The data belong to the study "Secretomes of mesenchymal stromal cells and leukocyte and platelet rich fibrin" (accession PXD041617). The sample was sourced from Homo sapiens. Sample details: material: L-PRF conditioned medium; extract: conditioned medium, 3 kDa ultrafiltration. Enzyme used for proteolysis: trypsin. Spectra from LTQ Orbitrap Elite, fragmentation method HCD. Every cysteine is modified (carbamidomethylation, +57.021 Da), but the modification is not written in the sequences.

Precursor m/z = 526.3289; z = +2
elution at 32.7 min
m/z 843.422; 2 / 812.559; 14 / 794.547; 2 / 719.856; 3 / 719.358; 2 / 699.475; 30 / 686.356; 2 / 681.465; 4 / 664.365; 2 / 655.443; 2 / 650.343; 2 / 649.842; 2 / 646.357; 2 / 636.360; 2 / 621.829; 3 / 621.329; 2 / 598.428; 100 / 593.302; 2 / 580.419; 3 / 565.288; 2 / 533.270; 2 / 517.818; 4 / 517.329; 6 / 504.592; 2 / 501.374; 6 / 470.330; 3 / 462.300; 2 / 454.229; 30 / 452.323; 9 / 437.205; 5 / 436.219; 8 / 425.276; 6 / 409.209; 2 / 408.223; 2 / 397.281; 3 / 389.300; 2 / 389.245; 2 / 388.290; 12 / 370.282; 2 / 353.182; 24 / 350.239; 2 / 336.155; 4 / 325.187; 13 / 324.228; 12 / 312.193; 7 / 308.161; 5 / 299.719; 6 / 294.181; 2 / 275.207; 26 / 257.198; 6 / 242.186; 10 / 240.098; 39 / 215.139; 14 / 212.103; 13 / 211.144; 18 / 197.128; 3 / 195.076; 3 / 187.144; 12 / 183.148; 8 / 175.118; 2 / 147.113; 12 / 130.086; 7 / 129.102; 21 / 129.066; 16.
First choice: (pyro)-EQLTPLIKK, probability 0.75; none of these, probability 0.25
Fragment matches:
129.102 y1-H2O
130.086 y1-NH3
147.113 y1
183.148 int(PL-CO)
187.144 int(LT-CO)
197.128 int(LT-H2O)
211.144 int(PL)
212.103 a2
215.139 int(LT)
240.098 b2
242.186 int(IK)
257.198 y2-H2O
275.207 y2
294.181 int(LTP-H2O)
299.719 y5++
312.193 int(LTP)
324.228 int(PLI)
325.187 a3
336.155 b3-NH3
350.239 y6++
353.182 b3
370.282 y3-H2O
388.290 y3
425.276 int(LTPL)
436.219 b4-H2O
437.205 b4-NH3
452.323 int(PLIK)
454.229 b4
462.300 y8-NH3++
501.374 y4
517.818 parent-NH3++
533.270 b5-H2O
598.428 y5
646.357 b6-H2O
664.365 b6
681.465 y6-H2O
699.475 y6
794.547 y7-H2O
812.559 y7